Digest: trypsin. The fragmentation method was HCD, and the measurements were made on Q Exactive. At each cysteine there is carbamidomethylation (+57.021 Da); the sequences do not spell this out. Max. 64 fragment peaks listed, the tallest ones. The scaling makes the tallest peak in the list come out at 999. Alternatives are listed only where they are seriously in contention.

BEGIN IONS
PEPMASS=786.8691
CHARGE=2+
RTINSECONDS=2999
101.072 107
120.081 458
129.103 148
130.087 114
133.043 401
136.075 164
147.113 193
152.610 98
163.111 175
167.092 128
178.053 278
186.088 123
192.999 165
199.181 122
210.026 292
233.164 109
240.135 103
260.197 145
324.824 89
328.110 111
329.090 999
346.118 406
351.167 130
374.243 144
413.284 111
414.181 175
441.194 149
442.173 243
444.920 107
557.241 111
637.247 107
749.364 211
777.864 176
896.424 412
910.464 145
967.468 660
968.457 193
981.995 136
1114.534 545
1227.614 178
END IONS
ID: QGCLFAFCNTNIK
ID confidence: secure
Runners-up: -
Modified residues: only the fixed ones
Calculated mass: 1571.7225 Da
Precursor mass error: +0.7 ppm
Explained intensity: 67%
Precursor neutral mass: 1571.724 Da
Residues the ladder does not order: Q1-G2, C8-T10
What each peak is: 147.11 is y1; 260.20 is y2; 374.24 is y3; 749.36 is y6; 896.42 is y7; 967.47 is y8; 1114.53 is y9; 1227.61 is y10; 186.09 is b2; 346.12 is b3; 129.10 is y1-H2O; 130.09 is y1-NH3; 328.11 is b3-H2O; 329.09 is b3-NH3; 441.19 is b4-H2O; 442.17 is b4-NH3; 101.07 is a1; 777.86 is precursor-H2O 2+; 120.08 is F immonium; 133.04 is C(cam) immonium